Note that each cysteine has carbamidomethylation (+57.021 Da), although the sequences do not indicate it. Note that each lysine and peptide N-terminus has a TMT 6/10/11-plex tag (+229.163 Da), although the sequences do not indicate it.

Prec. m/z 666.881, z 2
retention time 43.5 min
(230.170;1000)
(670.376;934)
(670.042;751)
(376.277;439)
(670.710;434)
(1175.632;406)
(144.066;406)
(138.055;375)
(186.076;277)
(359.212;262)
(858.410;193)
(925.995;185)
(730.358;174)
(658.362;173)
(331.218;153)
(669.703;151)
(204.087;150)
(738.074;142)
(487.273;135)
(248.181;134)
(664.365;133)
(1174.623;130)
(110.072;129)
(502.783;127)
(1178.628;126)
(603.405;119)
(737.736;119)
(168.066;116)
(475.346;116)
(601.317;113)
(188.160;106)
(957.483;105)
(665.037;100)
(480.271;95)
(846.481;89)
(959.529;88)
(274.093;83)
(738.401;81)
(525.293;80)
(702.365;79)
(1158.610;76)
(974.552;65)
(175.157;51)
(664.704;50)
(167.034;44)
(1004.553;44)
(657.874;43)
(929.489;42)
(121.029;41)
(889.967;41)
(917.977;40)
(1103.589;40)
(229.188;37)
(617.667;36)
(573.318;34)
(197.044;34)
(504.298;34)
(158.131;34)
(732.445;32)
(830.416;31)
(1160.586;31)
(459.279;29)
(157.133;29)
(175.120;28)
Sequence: EQNEQVK (prob. 99%)
PTMs: only the fixed ones; Theoretical neutral mass: 1331.7451 Da; Cleavages seen: 6 of 6; Species: Felis catus; Neutral mass: 1331.747 Da; Order not shown by the fragments: none
Peak labels:
(230.170;1000) whole tag
(670.376;934) ?
(670.042;751) ?
(376.277;439) y1
(670.710;434) ?
(1175.632;406) ?
(144.066;406) ?
(138.055;375) ?
(186.076;277) ?
(359.212;262) b1
(858.410;193) b5
(925.995;185) ?
(730.358;174) b4
(658.362;173) p-NH3^2+
(331.218;153) a1
(669.703;151) ?
(204.087;150) ?
(738.074;142) ?
(487.273;135) b2
(248.181;134) ?
(664.365;133) ?
(1174.623;130) ?
(110.072;129) ?
(502.783;127) ?
(1178.628;126) ?
(603.405;119) y3
(737.736;119) ?
(168.066;116) ?
(475.346;116) y2
(601.317;113) b3
(188.160;106) ?
(957.483;105) b6
(665.037;100) ?
(480.271;95) ?
(846.481;89) y5
(959.529;88) ?
(274.093;83) ?
(738.401;81) ?
(525.293;80) ?
(702.365;79) a4
(1158.610;76) ?
(974.552;65) y6
(175.157;51) ?
(664.704;50) ?
(167.034;44) ?
(1004.553;44) ?
(657.874;43) p-H2O^2+
(929.489;42) a6
(121.029;41) ?
(889.967;41) ?
(917.977;40) ?
(1103.589;40) ?
(229.188;37) ?
(617.667;36) ?
(573.318;34) a3
(197.044;34) ?
(504.298;34) ?
(158.131;34) ?
(732.445;32) y4
(830.416;31) a5
(1160.586;31) ?
(459.279;29) a2
(157.133;29) ?
(175.120;28) ?

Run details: The material is from Felis catus. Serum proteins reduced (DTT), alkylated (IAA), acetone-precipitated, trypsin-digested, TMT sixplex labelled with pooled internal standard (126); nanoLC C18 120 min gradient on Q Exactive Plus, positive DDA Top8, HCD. Conditions of this sample: material: serum. The sample was digested using trypsin.